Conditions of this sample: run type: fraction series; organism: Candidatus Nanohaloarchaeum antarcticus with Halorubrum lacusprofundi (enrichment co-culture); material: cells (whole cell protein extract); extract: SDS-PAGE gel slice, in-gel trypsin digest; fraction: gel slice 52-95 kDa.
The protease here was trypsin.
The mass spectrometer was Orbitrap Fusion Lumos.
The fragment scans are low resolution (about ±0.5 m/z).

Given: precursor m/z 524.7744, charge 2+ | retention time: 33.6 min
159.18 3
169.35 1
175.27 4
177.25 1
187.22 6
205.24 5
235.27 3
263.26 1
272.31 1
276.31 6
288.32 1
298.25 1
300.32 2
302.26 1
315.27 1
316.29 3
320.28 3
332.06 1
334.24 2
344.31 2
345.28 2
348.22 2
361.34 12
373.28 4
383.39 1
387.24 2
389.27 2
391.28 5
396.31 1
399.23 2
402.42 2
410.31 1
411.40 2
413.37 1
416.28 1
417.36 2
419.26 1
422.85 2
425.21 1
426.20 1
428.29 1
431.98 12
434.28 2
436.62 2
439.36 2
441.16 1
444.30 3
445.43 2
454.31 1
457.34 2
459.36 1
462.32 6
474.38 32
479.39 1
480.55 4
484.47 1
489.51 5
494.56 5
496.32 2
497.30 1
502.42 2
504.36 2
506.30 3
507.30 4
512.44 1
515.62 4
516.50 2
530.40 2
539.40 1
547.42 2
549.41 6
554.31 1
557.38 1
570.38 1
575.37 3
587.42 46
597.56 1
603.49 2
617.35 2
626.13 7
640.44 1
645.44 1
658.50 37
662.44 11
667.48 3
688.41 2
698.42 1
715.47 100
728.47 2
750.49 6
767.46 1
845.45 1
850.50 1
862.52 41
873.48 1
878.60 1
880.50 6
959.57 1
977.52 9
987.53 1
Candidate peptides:
* ADFGALLE(cam)R (high, 90%)
Modifications: carbamidomethylation on E8
Theoretical neutral mass: 1047.5349 Da
Bonds covered: 8 of 8
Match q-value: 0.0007
Observed mass: 1047.534 Da
Order not shown by the fragments: none
Assigned peaks: y1+ = 175.27; y2+ = 361.34; y3+ = 474.38; y4+ = 587.42; y5+ = 658.50; y6+ = 715.47; y7+ = 862.52; y7++ = 431.98; y8+ = 977.52; y8++ = 489.51; b2+ = 187.22; b4+ = 391.28; b5+ = 462.32; b6+ = 575.37; y2-NH3+ = 344.31; y3-NH3+ = 457.34; b3-H2O+ = 316.29; b4-H2O+ = 373.28; b5-H2O+ = 444.30; a2+ = 159.18; a5+ = 434.28